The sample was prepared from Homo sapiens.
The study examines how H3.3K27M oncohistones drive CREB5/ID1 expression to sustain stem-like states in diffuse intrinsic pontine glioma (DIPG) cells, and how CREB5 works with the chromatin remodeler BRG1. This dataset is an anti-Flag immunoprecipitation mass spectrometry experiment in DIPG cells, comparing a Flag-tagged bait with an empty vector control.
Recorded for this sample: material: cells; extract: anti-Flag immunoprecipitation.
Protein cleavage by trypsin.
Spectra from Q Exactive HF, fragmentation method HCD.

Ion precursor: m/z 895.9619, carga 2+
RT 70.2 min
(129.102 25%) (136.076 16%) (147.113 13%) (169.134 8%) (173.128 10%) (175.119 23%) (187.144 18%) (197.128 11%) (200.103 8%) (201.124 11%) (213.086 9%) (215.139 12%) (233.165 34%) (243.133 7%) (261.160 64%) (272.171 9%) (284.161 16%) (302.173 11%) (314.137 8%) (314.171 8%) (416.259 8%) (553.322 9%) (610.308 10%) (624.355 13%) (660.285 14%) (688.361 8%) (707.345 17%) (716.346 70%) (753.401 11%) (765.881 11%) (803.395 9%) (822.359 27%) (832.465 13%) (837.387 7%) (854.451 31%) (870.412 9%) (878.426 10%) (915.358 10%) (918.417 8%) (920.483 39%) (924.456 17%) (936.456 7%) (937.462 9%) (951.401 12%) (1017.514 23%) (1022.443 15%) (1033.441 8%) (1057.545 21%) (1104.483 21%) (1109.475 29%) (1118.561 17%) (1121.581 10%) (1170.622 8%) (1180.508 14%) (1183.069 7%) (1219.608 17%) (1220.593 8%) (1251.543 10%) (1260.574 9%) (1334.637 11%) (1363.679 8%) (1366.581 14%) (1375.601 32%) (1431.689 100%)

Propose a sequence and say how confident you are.
FLVPDTTYTEAHGLAR
How sure: very high, 99%

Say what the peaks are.
y(1)	175.119
y(4)	416.259
y(5)	553.322
y(6)	624.355
y(7)	753.401
y(8)	854.451
y(9)	1017.514
y(10)	1118.561
y(11)	1219.608
y(11)^2	610.308
y(12)	1334.637
y(13)	1431.689
y(13)^2	716.346
y(14)^2	765.881
b(2)	261.160
b(8)	937.462
y(13)-18^2	707.345
b(11)-18	1220.593
a(2)	233.165
int VP-28	169.134
int VP	197.128
int PD	213.086
int PDT	314.137
Imm-Y	136.076

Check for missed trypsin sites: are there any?
Count: 0.

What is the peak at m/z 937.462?
The peak at m/z 937.462 comes from b(8), that is, the first 8 residues (FLVPDTTY), charge 1+.

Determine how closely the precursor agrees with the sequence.
We calculate m/z 895.9572, so the error is +5.2 ppm.

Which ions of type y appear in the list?
y1, y4, y5, y6, y7, y8, y9, y10, y11, y12, y13 and y14.